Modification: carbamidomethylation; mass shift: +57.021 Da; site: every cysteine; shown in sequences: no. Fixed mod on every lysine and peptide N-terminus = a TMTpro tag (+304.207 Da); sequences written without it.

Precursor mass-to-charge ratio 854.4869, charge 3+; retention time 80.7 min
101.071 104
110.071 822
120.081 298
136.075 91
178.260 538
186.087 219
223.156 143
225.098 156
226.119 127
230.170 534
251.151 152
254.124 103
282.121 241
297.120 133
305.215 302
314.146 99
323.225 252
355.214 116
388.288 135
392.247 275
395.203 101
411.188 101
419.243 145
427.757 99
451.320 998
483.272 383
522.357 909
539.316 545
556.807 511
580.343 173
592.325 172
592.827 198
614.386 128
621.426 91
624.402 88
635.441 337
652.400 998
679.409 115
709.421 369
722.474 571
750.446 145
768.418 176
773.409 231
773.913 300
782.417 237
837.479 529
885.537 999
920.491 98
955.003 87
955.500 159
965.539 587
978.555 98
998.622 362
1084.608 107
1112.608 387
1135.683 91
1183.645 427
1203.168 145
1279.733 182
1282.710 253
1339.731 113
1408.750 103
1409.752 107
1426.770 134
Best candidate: SFIGQQFAVGSHIYSIAK
ID confidence: 99%
Lower-ranked matches: -
Modified residues: only the fixed ones; Theoretical neutral mass: 2560.4299 Da; Cleavages seen: 17 of 17; Neutral mass: 2560.439 Da
Fragment matches: y1 = 451.320 | y2 = 522.357 | y3 = 635.441 | y4 = 722.474 | y5 = 885.537 | y6 = 998.622 | y7 = 1135.683 | y9 = 1279.733 | b1 = 392.247 | b2 = 539.316 | b3 = 652.400 | b4 = 709.421 | b5 = 837.479 | b6 = 965.539 | b7 = 1112.608 | b8 = 1183.645 | b9 = 1282.710 | b10 = 1339.731 | b11 = 1426.770 | b12(2+) = 782.417 | b14(2+) = 920.491 | b11-H2O = 1408.750 | b11-NH3 = 1409.752 | b12-H2O(2+) = 773.409 | b15-H2O(2+) = 955.003 | b15-NH3(2+) = 955.500 | a3 = 624.402 | a7 = 1084.608 | GQ internal = 186.087 | HI-CO internal = 223.156 | SH internal = 225.098 | HI internal = 251.151 | GSH internal = 282.121 | GQQ internal = 314.146 | GSHI internal = 395.203 | Imm-Q = 101.071 | Imm-H = 110.071 | Imm-F = 120.081 | Imm-Y = 136.075 | cleaved tag = 305.215 | b12-H2O(2+) 13C = 773.913

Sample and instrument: This one is from Mus musculus. Sample details: material: heart. The protein sample was treated with trypsin for digestion. For these measurements the instrument was Orbitrap Fusion Lumos and fragmentation was done by HCD.